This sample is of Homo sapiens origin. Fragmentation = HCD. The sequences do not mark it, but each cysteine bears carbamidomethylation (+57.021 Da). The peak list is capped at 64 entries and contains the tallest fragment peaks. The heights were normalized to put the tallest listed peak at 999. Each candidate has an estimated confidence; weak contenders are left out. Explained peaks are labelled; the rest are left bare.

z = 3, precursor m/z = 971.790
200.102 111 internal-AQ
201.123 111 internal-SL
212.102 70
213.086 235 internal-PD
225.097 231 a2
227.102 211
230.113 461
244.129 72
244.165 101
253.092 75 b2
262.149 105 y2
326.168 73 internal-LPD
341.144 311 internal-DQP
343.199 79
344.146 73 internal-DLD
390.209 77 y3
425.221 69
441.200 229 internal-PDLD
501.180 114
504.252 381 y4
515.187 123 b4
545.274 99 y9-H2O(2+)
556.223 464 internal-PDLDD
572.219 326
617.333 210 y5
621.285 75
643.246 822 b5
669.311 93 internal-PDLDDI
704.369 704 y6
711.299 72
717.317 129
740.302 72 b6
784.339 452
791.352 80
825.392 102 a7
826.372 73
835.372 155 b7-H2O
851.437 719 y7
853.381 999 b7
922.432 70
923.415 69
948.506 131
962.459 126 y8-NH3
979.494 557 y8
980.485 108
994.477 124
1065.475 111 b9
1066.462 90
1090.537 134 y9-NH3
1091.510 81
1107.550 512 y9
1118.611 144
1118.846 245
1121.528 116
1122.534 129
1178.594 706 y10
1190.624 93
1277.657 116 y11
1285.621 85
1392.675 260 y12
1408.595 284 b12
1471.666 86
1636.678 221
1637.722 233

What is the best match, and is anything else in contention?
HDFDQPLPDLDDIDVAQQFSLNQSR [0.99]

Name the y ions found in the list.
y2, y3, y4, y5, y6, y7, y8, y9, y10, y11 and y12.